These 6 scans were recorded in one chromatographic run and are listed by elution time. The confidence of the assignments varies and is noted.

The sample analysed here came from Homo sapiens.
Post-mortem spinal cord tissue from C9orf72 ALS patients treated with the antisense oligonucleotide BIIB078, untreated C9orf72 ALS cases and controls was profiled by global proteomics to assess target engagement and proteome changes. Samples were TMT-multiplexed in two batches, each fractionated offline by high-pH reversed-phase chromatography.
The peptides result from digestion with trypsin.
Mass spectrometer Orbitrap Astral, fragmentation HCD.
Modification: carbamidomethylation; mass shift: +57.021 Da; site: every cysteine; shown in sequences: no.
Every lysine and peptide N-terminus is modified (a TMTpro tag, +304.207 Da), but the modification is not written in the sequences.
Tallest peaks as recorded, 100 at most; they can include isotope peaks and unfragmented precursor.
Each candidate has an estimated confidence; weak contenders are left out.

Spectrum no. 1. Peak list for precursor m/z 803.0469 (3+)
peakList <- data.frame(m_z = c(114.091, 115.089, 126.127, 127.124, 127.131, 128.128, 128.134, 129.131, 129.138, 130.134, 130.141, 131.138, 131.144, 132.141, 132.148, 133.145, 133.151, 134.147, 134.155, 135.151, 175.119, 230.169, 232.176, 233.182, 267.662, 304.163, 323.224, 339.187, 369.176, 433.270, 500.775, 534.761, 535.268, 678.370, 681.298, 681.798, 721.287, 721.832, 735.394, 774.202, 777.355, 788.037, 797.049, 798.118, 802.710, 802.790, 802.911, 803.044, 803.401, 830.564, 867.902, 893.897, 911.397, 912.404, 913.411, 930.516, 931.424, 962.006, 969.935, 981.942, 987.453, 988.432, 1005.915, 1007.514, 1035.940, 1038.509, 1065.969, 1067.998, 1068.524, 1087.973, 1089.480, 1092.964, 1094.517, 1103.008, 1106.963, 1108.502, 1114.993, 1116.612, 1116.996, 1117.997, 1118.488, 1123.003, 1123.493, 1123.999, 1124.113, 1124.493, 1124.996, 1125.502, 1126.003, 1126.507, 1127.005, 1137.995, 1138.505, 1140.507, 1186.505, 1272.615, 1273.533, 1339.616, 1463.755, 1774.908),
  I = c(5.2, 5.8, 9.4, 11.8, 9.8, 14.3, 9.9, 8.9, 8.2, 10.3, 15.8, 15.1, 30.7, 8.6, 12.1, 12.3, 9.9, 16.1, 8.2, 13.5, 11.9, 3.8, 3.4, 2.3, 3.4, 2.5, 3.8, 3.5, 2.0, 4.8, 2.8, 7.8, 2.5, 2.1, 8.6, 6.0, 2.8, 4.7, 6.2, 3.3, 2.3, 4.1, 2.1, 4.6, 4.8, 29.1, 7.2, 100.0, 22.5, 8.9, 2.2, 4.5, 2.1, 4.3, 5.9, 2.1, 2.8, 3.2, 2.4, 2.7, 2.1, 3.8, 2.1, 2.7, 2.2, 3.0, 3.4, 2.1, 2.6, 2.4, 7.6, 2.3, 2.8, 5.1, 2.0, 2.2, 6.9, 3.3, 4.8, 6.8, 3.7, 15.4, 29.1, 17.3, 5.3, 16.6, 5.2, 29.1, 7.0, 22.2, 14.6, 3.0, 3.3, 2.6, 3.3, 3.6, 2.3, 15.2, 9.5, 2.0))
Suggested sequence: QTSGGPVDASSEYQQELER with a sodium ion in place of a proton (+21.982 Da) (unlocalised)
Assignment confidence: weak
Other possibilities: n/a
Interpreted peaks: 126.127 [reporter] | 127.124 [reporter] | 127.131 [reporter] | 128.128 [reporter] | 128.134 [reporter] | 129.131 [reporter] | 129.138 [reporter] | 130.134 [reporter] | 130.141 [reporter] | 131.138 [reporter] | 131.144 [reporter] | 132.141 [reporter] | 132.148 [reporter] | 133.145 [reporter] | 133.151 [reporter] | 134.147 [reporter] | 134.155 [reporter] | 135.151 [reporter] | 175.119 [y1+] | 304.163 [y2+] | 433.270 [b1+] | 678.370 [b4+] | 735.394 [b5+] | 797.049 [parent-H2O+++] | 803.044 [parent+++] | 893.897 [y16++] | 1068.524 [b8+] | 1094.517 [y8+] | 1339.616 [y11+]

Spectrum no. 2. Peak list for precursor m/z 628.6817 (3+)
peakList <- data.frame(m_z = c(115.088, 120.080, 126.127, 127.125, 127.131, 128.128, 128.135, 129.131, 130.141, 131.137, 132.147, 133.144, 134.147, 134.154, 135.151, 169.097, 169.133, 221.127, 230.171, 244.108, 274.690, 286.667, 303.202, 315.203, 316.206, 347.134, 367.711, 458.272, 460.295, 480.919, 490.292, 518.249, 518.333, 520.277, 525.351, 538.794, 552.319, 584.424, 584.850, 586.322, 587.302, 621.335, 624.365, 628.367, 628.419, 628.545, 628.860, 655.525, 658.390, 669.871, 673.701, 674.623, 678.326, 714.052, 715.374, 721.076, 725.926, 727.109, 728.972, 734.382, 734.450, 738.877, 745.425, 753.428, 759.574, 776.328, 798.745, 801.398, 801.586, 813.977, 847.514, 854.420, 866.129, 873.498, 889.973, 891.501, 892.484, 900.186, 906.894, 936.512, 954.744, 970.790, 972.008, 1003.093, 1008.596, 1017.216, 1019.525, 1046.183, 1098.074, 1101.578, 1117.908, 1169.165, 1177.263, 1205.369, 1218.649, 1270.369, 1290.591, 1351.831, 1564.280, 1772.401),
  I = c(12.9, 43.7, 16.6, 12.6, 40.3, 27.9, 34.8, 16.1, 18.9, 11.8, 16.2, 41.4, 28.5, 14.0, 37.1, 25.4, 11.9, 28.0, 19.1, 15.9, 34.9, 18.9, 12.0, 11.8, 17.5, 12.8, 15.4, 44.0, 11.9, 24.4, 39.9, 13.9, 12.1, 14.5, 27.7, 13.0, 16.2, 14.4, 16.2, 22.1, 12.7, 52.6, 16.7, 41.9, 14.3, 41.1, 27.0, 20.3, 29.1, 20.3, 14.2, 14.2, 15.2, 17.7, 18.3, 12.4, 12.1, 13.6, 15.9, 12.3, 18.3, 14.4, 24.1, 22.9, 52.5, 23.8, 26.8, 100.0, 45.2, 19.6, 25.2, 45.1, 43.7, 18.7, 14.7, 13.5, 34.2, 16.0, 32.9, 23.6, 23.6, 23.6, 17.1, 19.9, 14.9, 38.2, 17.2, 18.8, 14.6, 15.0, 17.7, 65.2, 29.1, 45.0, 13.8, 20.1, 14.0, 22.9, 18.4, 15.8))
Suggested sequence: ANMLRTFSSIPVSR as its M+1 isotope
Assignment confidence: strong
Other possibilities: n/a
Mods: only the fixed ones; Elemental formula: C76[13C]7H140N22[15N]2O23S; Theoretical neutral mass: 1882.0419 Da; Bond coverage: 6 of 13; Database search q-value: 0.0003; From protein: Cytoplasmic dynein 1 heavy chain 1 (DYNC1H1, Q14204)
Interpreted peaks: 120.080 [immonium F] | 126.127 [reporter] | 127.125 [reporter] | 127.131 [reporter] | 128.128 [reporter] | 128.135 [reporter] | 129.131 [reporter] | 130.141 [reporter] | 131.137 [reporter] | 132.147 [reporter] | 133.144 [reporter] | 134.147 [reporter] | 134.154 [reporter] | 135.151 [reporter] | 221.127 [y4-NH3++] | 458.272 [y4+] | 490.292 [b2+] | 621.335 [b3+] | 658.390 [y6+] | 745.425 [y7+] | 873.498 [b5-NH3+] | 892.484 [y8+]

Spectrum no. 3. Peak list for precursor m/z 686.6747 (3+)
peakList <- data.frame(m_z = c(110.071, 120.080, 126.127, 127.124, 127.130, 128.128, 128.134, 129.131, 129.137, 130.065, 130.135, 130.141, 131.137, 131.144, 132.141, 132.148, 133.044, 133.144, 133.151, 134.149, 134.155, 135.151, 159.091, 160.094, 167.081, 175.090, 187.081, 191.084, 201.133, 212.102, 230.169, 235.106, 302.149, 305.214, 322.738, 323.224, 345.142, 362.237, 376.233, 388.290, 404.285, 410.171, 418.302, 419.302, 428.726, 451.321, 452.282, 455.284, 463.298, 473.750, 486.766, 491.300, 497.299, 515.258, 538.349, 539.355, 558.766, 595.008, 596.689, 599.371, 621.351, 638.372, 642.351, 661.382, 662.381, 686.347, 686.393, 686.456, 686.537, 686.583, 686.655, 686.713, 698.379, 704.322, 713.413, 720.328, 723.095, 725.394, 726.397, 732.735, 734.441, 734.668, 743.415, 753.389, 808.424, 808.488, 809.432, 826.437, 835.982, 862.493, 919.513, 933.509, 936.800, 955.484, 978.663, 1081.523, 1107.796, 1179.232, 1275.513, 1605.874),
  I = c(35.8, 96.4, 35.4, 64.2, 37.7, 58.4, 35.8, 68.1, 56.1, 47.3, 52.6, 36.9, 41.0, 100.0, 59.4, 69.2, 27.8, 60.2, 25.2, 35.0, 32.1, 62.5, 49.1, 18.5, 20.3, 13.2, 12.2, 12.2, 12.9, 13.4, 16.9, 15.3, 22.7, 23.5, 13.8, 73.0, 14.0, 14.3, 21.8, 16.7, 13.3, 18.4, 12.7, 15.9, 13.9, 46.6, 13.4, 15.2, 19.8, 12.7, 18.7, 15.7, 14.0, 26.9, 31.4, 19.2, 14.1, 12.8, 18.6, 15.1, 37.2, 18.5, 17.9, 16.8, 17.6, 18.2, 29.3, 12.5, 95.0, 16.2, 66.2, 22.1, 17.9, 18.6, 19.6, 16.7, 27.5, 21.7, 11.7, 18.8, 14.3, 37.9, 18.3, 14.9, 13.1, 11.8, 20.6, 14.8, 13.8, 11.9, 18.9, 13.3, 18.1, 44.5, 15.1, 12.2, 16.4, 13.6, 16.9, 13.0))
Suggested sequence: WFSTEWSMCSK as its M+1 isotope
Assignment confidence: very strong
Other possibilities: n/a
Mods: only the fixed ones; Elemental formula: C81[13C]14H139N17[15N]4O25S2; Theoretical neutral mass: 2056.0043 Da; Bond coverage: 8 of 10; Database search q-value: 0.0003; From protein: Thrombospondin type-1 domain-containing protein 4 (THSD4, Q6ZMP0)
Interpreted peaks: 120.080 [immonium F] | 126.127 [reporter] | 127.124 [reporter] | 127.130 [reporter] | 128.128 [reporter] | 128.134 [reporter] | 129.131 [reporter] | 129.137 [reporter] | 130.135 [reporter] | 130.141 [reporter] | 131.137 [reporter] | 131.144 [reporter] | 132.141 [reporter] | 132.148 [reporter] | 133.044 [immonium C(cam)] | 133.144 [reporter] | 133.151 [reporter] | 134.149 [reporter] | 134.155 [reporter] | 135.151 [reporter] | 159.091 [immonium W] | 305.214 [intact tag] | 451.321 [y1+] | 463.298 [a1+] | 491.300 [b1+] | 538.349 [y2+] | 539.355 [y2+ iso1] | 638.372 [b2+] | 698.379 [y3+] | 725.394 [b3+] | 726.397 [b3+ iso1] | 808.424 [b4-H2O+] | 809.432 [b4-H2O+ iso1] | 826.437 [b4+] | 955.484 [b5+]

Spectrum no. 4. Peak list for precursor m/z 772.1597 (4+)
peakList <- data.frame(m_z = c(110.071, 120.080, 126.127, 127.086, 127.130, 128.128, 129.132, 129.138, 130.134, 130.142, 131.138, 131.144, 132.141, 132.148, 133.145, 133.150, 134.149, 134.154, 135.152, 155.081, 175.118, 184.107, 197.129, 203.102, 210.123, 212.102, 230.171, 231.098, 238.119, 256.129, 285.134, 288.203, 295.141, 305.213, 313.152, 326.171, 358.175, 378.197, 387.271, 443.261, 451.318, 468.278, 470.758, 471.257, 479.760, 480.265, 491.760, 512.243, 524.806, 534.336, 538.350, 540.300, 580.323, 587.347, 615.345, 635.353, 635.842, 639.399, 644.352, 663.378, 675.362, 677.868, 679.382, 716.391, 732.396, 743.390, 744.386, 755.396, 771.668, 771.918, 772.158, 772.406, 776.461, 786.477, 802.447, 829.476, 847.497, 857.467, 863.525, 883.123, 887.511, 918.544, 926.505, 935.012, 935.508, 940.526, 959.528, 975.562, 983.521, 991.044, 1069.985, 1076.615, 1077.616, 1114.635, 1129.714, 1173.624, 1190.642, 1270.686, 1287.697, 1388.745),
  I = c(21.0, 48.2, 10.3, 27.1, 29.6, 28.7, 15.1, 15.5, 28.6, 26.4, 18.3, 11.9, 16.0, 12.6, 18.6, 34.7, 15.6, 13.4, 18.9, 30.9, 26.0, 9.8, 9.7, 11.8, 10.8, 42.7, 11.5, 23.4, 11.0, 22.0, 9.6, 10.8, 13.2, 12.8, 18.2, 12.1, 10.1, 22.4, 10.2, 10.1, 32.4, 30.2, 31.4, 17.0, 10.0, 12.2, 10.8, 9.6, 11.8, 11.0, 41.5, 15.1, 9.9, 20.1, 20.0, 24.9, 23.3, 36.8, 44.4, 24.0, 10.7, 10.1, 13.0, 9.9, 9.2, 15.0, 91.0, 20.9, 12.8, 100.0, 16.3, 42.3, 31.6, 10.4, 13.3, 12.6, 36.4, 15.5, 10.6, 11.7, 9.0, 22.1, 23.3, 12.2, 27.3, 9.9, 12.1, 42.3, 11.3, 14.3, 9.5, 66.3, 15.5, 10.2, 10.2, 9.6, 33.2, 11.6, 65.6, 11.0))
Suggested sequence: YFEITEEPPYIHFLNTFTSK as its M+1 isotope
Assignment confidence: very strong
Other possibilities: n/a
Mods: only the fixed ones; Elemental formula: C135[13C]14H216N26[15N]4O40; Theoretical neutral mass: 3083.6141 Da; Bond coverage: 10 of 19; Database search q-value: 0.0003; From protein: Coronin-1B (CORO1B, Q9BR76)
Interpreted peaks: 110.071 [immonium H] | 120.080 [immonium F] | 126.127 [reporter] | 127.130 [reporter] | 128.128 [reporter] | 129.132 [reporter] | 129.138 [reporter] | 130.134 [reporter] | 130.142 [reporter] | 131.138 [reporter] | 131.144 [reporter] | 132.141 [reporter] | 132.148 [reporter] | 133.145 [reporter] | 133.150 [reporter] | 134.149 [reporter] | 134.154 [reporter] | 135.152 [reporter] | 305.213 [intact tag] | 358.175 [internal PPY] | 451.318 [y1+] | 468.278 [b1+] | 471.257 [internal PPYI] | 538.350 [y2+] | 587.347 [a2+] | 615.345 [b2+] | 639.399 [y3+] | 716.391 [a3+] | 743.390 [y16+++] | 744.386 [b3+] | 829.476 [a4+] | 857.467 [b4+] | 887.511 [y5+] | 926.505 [y13-NH3++] | 935.012 [y13++] | 935.508 [y13++ iso1] | 1114.635 [y7+]

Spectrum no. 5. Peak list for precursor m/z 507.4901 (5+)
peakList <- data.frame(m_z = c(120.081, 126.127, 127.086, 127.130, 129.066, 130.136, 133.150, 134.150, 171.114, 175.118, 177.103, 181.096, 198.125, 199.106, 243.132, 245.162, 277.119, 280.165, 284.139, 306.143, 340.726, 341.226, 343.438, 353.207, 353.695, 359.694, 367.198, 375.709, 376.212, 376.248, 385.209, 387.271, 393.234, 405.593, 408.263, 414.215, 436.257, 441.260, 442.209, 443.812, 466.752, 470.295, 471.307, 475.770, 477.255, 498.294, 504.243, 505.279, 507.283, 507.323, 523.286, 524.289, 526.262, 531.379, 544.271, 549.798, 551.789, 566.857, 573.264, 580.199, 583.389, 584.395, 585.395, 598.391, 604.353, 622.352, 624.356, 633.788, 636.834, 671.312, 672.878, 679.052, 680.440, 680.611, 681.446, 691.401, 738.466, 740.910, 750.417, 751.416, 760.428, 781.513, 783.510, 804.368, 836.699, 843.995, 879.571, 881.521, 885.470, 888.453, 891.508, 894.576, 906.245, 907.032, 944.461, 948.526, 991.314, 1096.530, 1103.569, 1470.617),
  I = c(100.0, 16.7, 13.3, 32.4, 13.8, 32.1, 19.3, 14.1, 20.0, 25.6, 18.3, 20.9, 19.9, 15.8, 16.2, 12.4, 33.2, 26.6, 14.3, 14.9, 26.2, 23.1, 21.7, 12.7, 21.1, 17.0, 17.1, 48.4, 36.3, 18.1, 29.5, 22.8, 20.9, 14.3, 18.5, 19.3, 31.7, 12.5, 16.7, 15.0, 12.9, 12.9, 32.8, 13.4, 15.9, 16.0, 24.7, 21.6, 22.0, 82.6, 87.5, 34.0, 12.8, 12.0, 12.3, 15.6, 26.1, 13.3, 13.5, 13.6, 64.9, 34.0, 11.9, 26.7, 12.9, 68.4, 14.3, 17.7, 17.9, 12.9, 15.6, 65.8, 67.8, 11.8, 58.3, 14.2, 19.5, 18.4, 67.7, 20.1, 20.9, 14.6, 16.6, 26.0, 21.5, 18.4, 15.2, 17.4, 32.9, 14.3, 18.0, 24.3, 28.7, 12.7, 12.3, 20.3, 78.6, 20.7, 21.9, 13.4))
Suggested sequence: MSVQPTVSLGGFEITPPVVLR as its M+2 isotope
Assignment confidence: very strong
Other possibilities: n/a
Mods: only the fixed ones; Elemental formula: C109[13C]7H192N26[15N]2O32S; Theoretical neutral mass: 2530.4154 Da; Bond coverage: 10 of 20; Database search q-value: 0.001; From protein: Nucleophosmin (NPM1, P06748)
Interpreted peaks: 120.081 [immonium F] | 126.127 [reporter] | 127.130 [reporter] | 130.136 [reporter] | 133.150 [reporter] | 134.150 [reporter] | 175.118 [y1+] | 340.726 [y6++] | 341.226 [y6++ iso1] | 385.209 [internal PTVS] | 387.271 [y3+] | 408.263 [a1+] | 436.257 [b1+] | 498.294 [internal PTVSL] | 505.279 [b2-H2O+] | 523.286 [b2+] | 524.289 [b2+ iso1] | 583.389 [y5+] | 584.395 [y5+ iso1] | 585.395 [y5+ iso2] | 604.353 [b3-H2O+] | 622.352 [b3+] | 680.440 [y6+] | 681.446 [y6+ iso1] | 750.417 [b4+] | 751.416 [b4+ iso1] | 891.508 [y17++] | 894.576 [y8+] | 948.526 [b6+]

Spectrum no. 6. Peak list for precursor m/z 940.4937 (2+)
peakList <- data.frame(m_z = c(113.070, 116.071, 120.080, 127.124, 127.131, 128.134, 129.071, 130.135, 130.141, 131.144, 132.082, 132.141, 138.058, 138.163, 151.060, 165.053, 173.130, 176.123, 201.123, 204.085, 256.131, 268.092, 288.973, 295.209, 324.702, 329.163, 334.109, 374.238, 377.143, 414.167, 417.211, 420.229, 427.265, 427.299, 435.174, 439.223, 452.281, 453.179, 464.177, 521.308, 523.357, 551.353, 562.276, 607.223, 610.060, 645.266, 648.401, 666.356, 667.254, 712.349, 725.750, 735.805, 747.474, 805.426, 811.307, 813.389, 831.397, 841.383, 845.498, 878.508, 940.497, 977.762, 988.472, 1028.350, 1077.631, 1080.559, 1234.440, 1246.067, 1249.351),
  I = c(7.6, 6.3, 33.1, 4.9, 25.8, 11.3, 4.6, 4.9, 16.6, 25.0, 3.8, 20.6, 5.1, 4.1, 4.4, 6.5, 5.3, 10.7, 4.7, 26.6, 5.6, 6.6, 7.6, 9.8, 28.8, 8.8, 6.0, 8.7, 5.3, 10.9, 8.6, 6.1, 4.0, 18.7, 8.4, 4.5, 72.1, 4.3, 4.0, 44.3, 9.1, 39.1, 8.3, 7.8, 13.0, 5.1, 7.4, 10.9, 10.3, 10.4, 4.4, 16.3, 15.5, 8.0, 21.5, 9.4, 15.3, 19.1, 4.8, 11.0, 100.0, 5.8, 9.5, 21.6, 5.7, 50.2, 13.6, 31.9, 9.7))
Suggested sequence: FVPVMSDFITVSSF
Assignment confidence: very strong
Other possibilities: n/a
Mods: only the fixed ones; Elemental formula: C83[13C]7H135N15[15N]2O24S; Theoretical neutral mass: 1878.9762 Da; Bond coverage: 7 of 13; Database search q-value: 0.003; From protein: Disheveled-associated activator of morphogenesis 2 (DAAM2, Q86T65)
Interpreted peaks: 120.080 [immonium F] | 127.124 [reporter] | 127.131 [reporter] | 128.134 [reporter] | 130.135 [reporter] | 130.141 [reporter] | 131.144 [reporter] | 132.141 [reporter] | 439.223 [y4+] | 452.281 [b1+] | 523.357 [a2+] | 551.353 [b2+] | 648.401 [b3+] | 747.474 [b4+] | 878.508 [b5+] | 940.497 [parent++] | 1080.559 [b7+]